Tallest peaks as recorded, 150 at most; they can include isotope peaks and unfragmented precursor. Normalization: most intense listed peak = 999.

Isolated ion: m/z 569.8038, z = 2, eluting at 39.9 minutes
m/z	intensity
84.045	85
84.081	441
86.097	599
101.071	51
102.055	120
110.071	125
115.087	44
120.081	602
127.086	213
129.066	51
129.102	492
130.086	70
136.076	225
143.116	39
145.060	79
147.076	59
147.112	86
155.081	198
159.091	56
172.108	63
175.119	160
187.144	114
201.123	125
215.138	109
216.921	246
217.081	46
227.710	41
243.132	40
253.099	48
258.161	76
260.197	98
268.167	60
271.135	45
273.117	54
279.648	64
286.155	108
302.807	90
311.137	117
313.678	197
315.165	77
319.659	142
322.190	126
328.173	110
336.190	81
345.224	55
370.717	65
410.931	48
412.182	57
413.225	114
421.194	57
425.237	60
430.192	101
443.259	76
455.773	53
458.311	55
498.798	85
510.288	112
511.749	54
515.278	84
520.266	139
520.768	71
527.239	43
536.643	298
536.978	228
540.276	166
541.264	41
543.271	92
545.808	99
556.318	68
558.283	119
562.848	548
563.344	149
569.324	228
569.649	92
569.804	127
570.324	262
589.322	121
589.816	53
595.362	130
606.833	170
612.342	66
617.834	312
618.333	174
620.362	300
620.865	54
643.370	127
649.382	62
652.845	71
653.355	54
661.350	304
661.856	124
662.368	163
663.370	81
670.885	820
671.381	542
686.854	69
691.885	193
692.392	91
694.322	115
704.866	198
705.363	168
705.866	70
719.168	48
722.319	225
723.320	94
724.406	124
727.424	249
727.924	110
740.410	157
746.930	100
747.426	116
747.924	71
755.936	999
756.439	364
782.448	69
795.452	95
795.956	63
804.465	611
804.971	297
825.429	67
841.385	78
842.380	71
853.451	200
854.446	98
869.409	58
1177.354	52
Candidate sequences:
  VWEEHLVAR (90%)
Mods: none | Molecular formula: C52H79N15O14 | Calculated monoisotopic mass: 1137.5931 Da | Precursor mass error: -0.0 ppm | Bond coverage: 7 of 8 | Source protein: Serine/threonine-protein kinase Nek1 (Nek1, P51954) | Neutral mass: 1137.593 Da | Order not fixed by the main ion series: V7-A8
Ions assigned: immonium E-H2O = 84.045, immonium L/I = 86.097, immonium E = 102.055, immonium H = 110.071, immonium W = 159.091, y1 = 175.119, a2 = 258.161, b2 = 286.155, y3 = 345.224, y4 = 458.311, y8-NH3²⁺ = 511.749, y8²⁺ = 520.266, y8²⁺ M+1 = 520.768, p²⁺ = 569.804, y5 = 595.362, y6 = 724.406, y7 = 853.451

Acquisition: Organism of origin: Mus musculus. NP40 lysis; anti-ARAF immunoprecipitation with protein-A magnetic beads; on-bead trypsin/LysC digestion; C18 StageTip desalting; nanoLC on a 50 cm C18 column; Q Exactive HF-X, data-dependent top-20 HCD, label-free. Protease for the digest: trypsin. Acquired on Q Exactive HF-X with HCD.